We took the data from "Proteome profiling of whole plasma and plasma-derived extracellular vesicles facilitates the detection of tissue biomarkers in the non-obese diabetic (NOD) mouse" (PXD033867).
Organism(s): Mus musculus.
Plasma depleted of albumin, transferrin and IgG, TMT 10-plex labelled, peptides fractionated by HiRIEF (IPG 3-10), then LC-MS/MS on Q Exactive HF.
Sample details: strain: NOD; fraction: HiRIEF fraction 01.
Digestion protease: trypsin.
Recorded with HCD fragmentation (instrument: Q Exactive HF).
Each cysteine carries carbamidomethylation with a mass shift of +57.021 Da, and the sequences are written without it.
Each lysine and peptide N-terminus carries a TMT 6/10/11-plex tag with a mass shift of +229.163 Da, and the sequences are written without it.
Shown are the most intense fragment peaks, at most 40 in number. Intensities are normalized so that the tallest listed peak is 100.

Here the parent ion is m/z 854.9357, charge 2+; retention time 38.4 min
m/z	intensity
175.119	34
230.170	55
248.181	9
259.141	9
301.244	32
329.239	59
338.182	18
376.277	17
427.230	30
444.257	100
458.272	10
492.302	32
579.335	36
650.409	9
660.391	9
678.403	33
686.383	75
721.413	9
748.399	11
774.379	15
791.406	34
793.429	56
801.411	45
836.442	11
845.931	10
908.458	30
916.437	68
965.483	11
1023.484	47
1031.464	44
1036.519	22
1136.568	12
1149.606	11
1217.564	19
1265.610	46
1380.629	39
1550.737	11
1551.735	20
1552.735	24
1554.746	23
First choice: VYSVN[Deamidated]DDLEPATR, probability 99%
Mods: deamidation on N5 | Chemical formula: C71[13C]4H118N17[15N]O27 | Precursor mass error: +2.9 ppm | Matched intensity: 78% | Cleavages seen: 10 of 12 | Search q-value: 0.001 | Measured neutral mass: 1707.857 Da | Order taken from the database: P10-T12
Peak labels: 175.12 y1; 444.26 y4; 686.38 y6; 801.41 y7; 916.44 y8; 1031.46 y9; 1217.56 y11; 1380.63 y12; 329.24 b1; 492.30 b2; 579.34 b3; 678.40 b4; 793.43 b5; 908.46 b6; 1023.48 b7; 1136.57 b8; 1265.61 b9; 259.14 y2-NH3; 427.23 y4-NH3; 660.39 b4-H2O; 301.24 a1; 650.41 a4; 845.93 prec-H2O²⁺; 230.17 tag ion